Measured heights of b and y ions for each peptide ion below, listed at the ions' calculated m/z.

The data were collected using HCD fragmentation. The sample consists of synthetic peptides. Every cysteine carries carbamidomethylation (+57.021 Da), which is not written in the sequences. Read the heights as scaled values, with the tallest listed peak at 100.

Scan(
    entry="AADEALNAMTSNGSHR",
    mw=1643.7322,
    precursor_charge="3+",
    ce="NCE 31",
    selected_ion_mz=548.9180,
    peak_list={143.0815: (100, "b2"), 175.1190: (29, "y1"), 228.6193: (2, "y4(2+)"), 258.1085: (29, "b3"), 285.6408: (2, "y5(2+)"), 312.1779: (9, "y2"), 329.1568: (4, "y6(2+)"), 379.6806: (4, "y7(2+)"), 387.1510: (16, "b4"), 399.2099: (8, "y3"), 445.2009: (6, "y8(2+)"), 456.2314: (16, "y4"), 458.1881: (9, "b5"), 480.7194: (8, "y9(2+)"), 537.7409: (17, "y10(2+)"), 570.2743: (19, "y5"), 571.2722: (8, "b6"), 594.2830: (19, "y11(2+)"), 629.8015: (13, "y12(2+)"), 657.3063: (41, "y6"), 685.3151: (7, "b7"), 694.3228: (12, "y13(2+)"), 735.8175: (1, "b15(2+)"), 751.8362: (15, "y14(2+)"), 756.3522: (4, "b8"), 758.3540: (82, "y7"), 787.3548: (3, "y15(2+)"), 887.3928: (1, "b9"), 889.3945: (47, "y8"), 960.4316: (30, "y9"), 1074.4745: (37, "y10"), 1075.4724: (21, "b11"), 1187.5586: (4, "y11"), 1258.5957: (3, "y12")}
)

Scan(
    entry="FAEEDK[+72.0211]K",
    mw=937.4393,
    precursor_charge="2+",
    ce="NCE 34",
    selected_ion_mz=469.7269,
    peak_list={147.1128: (26, "y1"), 219.1128: (50, "b2"), 347.2289: (100, "y2"), 348.1554: (5, "b3"), 462.2558: (34, "y3"), 591.2985: (41, "y4"), 720.3410: (91, "y5"), 791.3781: (84, "y6")}
)

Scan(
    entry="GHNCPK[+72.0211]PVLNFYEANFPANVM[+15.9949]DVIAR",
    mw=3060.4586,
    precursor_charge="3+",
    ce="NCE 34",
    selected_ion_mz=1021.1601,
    peak_list={155.0689: (41, "b3(2+)"), 175.1190: (92, "y1"), 195.0876: (13, "b2"), 359.2401: (9, "y3"), 458.3085: (24, "y4"), 551.2897: (25, "y10(2+)"), 720.3709: (12, "y6"), 819.4393: (12, "y7"), 1101.5721: (100, "y10"), 1248.6332: (15, "y21(2+)"), 1248.6405: (15, "y11"), 1377.1749: (33, "y23(2+)"), 1433.7206: (16, "y13")}
)

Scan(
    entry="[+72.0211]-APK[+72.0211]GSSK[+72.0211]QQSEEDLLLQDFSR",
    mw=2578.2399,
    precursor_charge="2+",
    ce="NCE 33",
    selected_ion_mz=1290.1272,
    peak_list={175.1190: (29, "y1"), 262.1510: (21, "y2"), 409.2194: (60, "y3"), 441.2344: (10, "b3"), 498.2558: (11, "b4"), 524.2463: (52, "y4"), 652.3049: (66, "y5"), 765.3890: (100, "y6"), 878.4730: (58, "y7"), 991.5571: (53, "y8"), 1106.5841: (33, "y9"), 1218.5980: (15, "y20(2+)"), 1235.6266: (21, "y10"), 1364.6692: (23, "y11"), 1451.7013: (46, "y12"), 1579.7599: (25, "y13"), 1707.8184: (24, "y14")}
)

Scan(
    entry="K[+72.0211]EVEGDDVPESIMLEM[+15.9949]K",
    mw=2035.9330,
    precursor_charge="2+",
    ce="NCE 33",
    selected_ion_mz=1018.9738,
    peak_list={147.1128: (8, "y1"), 294.1482: (21, "y2"), 330.1660: (100, "b2"), 423.1908: (13, "y3"), 429.2344: (74, "b3"), 536.2748: (17, "y4"), 558.2770: (9, "b4"), 667.3154: (25, "y5"), 780.3994: (15, "y6"), 845.3523: (25, "b7"), 867.4315: (12, "y7"), 918.9157: (7, "y16(2+)"), 944.4207: (12, "b8"), 1093.5269: (96, "y9"), 1479.6705: (17, "y13"), 1707.7816: (11, "y15")}
)

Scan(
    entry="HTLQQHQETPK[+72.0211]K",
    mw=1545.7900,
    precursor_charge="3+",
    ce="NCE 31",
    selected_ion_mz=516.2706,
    peak_list={147.1128: (80, "y1"), 239.1139: (63, "b2"), 240.6319: (2, "b4(2+)"), 273.1683: (4, "y4(2+)"), 347.2289: (16, "y2"), 352.1979: (7, "b3"), 373.1906: (22, "b6(2+)"), 401.7189: (3, "y6(2+)"), 437.2199: (32, "b7(2+)"), 444.2816: (100, "y3"), 470.2484: (32, "y7(2+)"), 480.2565: (20, "b4"), 501.7412: (17, "b8(2+)"), 545.3293: (31, "y4"), 552.2651: (19, "b9(2+)"), 598.3069: (4, "y9(2+)"), 600.7914: (18, "b10(2+)"), 608.3151: (48, "b5"), 654.8489: (38, "y10(2+)"), 674.3719: (37, "y5"), 700.8495: (10, "b11(2+)"), 705.3728: (50, "y11(2+)"), 745.3740: (23, "b6"), 802.4305: (39, "y6"), 939.4894: (15, "y7"), 1002.4752: (2, "b8"), 1067.5480: (2, "y8"), 1103.5228: (7, "b9"), 1195.6066: (1, "y9"), 1200.5756: (2, "b10")}
)

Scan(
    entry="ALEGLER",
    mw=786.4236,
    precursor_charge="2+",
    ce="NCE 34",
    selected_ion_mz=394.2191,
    peak_list={175.1190: (89, "y1"), 185.1284: (21, "b2"), 304.1616: (10, "y2"), 417.2456: (7, "y3"), 474.2671: (67, "y4"), 603.3097: (100, "y5"), 716.3937: (7, "y6")}
)

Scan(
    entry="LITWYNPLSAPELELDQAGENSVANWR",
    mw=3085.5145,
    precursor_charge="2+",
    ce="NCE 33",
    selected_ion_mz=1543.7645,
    peak_list={175.1190: (31, "y1"), 227.1754: (26, "b2"), 328.2231: (18, "b3"), 475.2412: (20, "y3"), 546.2783: (38, "y4"), 846.4217: (21, "y7"), 1032.4857: (37, "y9"), 1103.5228: (28, "y10"), 1231.5814: (80, "y11"), 1346.6084: (16, "y12"), 1459.6924: (35, "y13"), 1927.9144: (100, "y17")}
)

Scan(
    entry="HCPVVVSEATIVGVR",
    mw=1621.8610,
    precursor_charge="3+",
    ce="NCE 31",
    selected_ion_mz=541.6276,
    peak_list={175.1190: (100, "y1"), 198.0784: (3, "b3(2+)"), 247.6126: (21, "b4(2+)"), 274.1874: (19, "y2"), 298.0968: (58, "b2"), 322.7081: (5, "y6(2+)"), 331.2088: (78, "y3"), 346.6811: (29, "b6(2+)"), 390.1971: (12, "b7(2+)"), 395.1496: (14, "b3"), 430.2773: (94, "y4"), 466.2640: (16, "y9(2+)"), 490.2369: (7, "b9(2+)"), 494.2180: (42, "b4"), 540.7607: (8, "b10(2+)"), 543.3613: (52, "y5"), 593.2864: (92, "b5"), 644.4090: (93, "y6"), 675.3477: (19, "b13(2+)"), 692.3549: (41, "b6"), 779.3868: (15, "b7"), 844.4887: (18, "y8"), 931.5208: (34, "y9"), 979.4666: (7, "b9"), 1030.5891: (8, "y10"), 1080.5143: (2, "b10")}
)

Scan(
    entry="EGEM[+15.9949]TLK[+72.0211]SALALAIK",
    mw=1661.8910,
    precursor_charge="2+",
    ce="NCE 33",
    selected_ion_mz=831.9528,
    peak_list={147.1128: (22, "y1"), 187.0713: (5, "b2"), 260.1969: (21, "y2"), 316.1139: (15, "b3"), 331.2340: (36, "y3"), 444.3181: (25, "y4"), 463.1493: (6, "b4"), 493.8159: (2, "y9(2+)"), 515.3552: (24, "y5"), 550.3579: (3, "y10(2+)"), 564.1970: (4, "b5"), 574.7788: (4, "b10(2+)"), 610.2974: (2, "b11(2+)"), 628.4392: (16, "y6"), 674.3994: (2, "y12(2+)"), 677.2811: (4, "b6"), 699.4763: (23, "y7"), 786.5084: (94, "y8"), 877.3972: (2, "b7"), 986.6245: (100, "y9"), 1035.4663: (4, "b9"), 1099.7085: (40, "y10"), 1200.7562: (35, "y11"), 1219.5875: (4, "b11"), 1347.7916: (2, "y12")}
)

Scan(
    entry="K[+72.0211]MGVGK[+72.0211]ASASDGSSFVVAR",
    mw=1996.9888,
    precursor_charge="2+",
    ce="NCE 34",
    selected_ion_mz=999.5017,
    peak_list={175.1190: (32, "y1"), 246.1561: (12, "y2"), 332.1638: (37, "b2"), 345.2245: (13, "y3"), 389.1853: (86, "b3"), 444.2929: (9, "y4"), 488.2537: (17, "b4"), 545.2752: (8, "b5"), 678.3933: (7, "y6"), 765.4254: (5, "y7"), 822.4468: (78, "y8"), 937.4738: (17, "y9"), 1024.5059: (34, "y10"), 1095.5430: (31, "y11"), 1182.5750: (93, "y12"), 1253.6121: (100, "y13"), 1453.7281: (14, "y14"), 1510.7496: (71, "y15"), 1609.8180: (7, "y16"), 1666.8395: (21, "y17")}
)

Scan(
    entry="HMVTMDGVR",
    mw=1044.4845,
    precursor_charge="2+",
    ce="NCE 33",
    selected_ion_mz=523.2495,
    peak_list={175.1190: (31, "y1"), 235.1150: (3, "b4(2+)"), 269.1067: (65, "b2"), 331.2088: (55, "y3"), 368.1751: (8, "b3"), 446.2358: (4, "y4"), 577.2762: (6, "y5"), 678.3239: (41, "y6"), 715.2902: (5, "b6"), 772.3116: (3, "b7"), 777.3923: (100, "y7"), 871.3801: (1, "b8"), 908.4329: (95, "y8")}
)

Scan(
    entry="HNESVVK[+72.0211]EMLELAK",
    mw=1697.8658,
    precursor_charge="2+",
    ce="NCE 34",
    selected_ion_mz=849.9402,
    peak_list={147.1128: (53, "y1"), 218.1499: (56, "y2"), 252.1091: (100, "b2"), 331.2340: (40, "y3"), 381.1517: (27, "b3"), 433.7220: (19, "b7(2+)"), 460.2766: (26, "y4"), 468.1837: (19, "b4"), 498.2433: (43, "b8(2+)"), 563.7635: (12, "b9(2+)"), 567.2521: (31, "b5"), 573.3607: (14, "y5"), 620.3055: (5, "b10(2+)"), 666.3206: (42, "b6"), 704.4011: (21, "y6"), 833.4437: (22, "y7"), 866.4366: (28, "b7"), 995.4792: (67, "b8"), 1033.5598: (34, "y8"), 1126.5198: (47, "b9"), 1132.6282: (33, "y9"), 1231.6967: (9, "y10"), 1239.6038: (18, "b10"), 1318.7286: (22, "y11"), 1368.6464: (39, "b11"), 1447.7712: (19, "y12"), 1481.7305: (12, "b12"), 1552.7676: (3, "b13"), 1561.8142: (29, "y13")}
)

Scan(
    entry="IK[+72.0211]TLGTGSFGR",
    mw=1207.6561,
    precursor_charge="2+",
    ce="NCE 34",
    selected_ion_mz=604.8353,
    peak_list={175.1190: (16, "y1"), 232.1404: (3, "y2"), 314.2074: (35, "b2"), 379.2088: (2, "y3"), 415.2551: (13, "b3"), 448.2352: (3, "y9(2+)"), 466.2408: (1, "y4"), 523.2623: (9, "y5"), 624.3100: (7, "y6"), 681.3315: (37, "y7"), 794.4155: (32, "y8"), 895.4632: (100, "y9"), 1095.5793: (11, "y10")}
)